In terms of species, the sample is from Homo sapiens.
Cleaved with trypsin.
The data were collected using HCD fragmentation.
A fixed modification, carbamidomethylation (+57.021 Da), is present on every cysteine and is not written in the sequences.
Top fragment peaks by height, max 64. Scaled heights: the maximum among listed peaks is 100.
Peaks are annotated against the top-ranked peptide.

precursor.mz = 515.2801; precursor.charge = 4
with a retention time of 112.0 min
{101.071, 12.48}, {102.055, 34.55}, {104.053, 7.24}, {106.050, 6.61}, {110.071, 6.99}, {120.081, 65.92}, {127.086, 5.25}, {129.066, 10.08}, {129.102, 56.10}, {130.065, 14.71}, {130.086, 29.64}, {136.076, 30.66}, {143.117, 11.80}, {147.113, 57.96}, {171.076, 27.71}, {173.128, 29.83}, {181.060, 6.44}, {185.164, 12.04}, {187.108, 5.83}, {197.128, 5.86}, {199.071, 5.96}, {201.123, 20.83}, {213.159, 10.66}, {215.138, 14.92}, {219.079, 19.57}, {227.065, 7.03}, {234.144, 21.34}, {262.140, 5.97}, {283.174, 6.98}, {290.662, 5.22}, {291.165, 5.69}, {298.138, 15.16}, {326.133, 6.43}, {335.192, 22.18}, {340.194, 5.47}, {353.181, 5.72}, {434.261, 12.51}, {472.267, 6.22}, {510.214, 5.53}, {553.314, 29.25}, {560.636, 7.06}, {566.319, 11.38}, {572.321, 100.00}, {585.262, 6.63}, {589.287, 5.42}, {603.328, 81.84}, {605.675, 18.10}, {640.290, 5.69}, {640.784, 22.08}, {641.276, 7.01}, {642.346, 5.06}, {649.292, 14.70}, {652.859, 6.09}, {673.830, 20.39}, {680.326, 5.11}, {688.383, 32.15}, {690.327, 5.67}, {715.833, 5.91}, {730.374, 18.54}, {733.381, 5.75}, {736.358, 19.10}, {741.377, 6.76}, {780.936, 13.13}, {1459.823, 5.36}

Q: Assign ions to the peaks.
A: 572.32 (y16^3+), 603.33 (y10^2+), 120.08 (Imm-F), 147.11 (y1), 129.10 (y1-H2O), 102.06 (a1), 688.38 (y12^2+), 173.13 (int VT-CO), 130.09 (y1-NH3), 553.31 (y15^3+), 335.19 (y3), 234.14 (y2), 201.12 (int VT), 673.83 (b13-H2O^2+), 736.36 (b8-H2O), 730.37 (b14-H2O^2+), 780.94 (y14^2+), 434.26 (y4), 227.07 (b2-H2O), 283.17 (int PGK), 326.13 (b3-H2O), 652.86 (y11^2+), 197.13 (int VP), 291.17 (y5^2+)

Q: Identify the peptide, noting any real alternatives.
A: EDVGPGKAVPREELFVTSK, good